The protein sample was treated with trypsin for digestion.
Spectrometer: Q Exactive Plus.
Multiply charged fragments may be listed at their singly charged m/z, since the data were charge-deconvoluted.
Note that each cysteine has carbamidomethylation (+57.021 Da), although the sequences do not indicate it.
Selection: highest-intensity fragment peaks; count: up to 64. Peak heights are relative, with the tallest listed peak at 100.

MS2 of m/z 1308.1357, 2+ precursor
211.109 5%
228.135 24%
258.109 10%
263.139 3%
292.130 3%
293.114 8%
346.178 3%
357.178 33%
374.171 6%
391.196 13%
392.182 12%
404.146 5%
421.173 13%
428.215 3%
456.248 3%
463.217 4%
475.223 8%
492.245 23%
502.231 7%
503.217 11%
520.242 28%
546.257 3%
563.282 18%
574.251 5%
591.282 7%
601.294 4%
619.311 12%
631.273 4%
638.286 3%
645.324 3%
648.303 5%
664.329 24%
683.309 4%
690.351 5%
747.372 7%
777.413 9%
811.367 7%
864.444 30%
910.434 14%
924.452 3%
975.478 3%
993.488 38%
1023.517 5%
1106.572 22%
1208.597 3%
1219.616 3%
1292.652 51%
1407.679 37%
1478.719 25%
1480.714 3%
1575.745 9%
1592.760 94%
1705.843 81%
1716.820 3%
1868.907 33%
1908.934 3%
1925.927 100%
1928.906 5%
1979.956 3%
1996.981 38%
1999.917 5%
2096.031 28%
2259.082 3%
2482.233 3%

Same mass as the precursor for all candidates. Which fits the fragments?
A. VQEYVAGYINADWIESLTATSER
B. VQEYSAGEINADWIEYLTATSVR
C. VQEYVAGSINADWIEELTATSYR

Selected: A, VQEYVAGYINADWIESLTATSER. Matching the b and y ions to the spectrum gives 27 for A, 5 for B and 11 for C.

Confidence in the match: 0.99
Matched peaks:
211.109 b2-17
228.135 b2
258.109 int. QE
263.139 int. YV
292.130 int. AGY
293.114 int. EY
357.178 b3
374.171 y3-17
391.196 y3
392.182 int. EYV
421.173 int. QEY
463.217 int. EYVA
492.245 y4
502.231 b4-18
503.217 b4-17
520.242 b4
546.257 y5-17
563.282 y5
601.294 b5-18
619.311 b5
664.329 y6
690.351 b6
747.372 b7
777.413 y7
864.444 y8
910.434 b8
975.478 y9-18
993.488 y9
1023.517 b9
1106.572 y10
1208.597 b11
1292.652 y11
1407.679 y12
1478.719 y13
1575.745 y14-17
1592.760 y14
1705.843 y15
1868.907 y16
1925.927 y17
1979.956 y18-17
1996.981 y18
2096.031 y19
2259.082 y20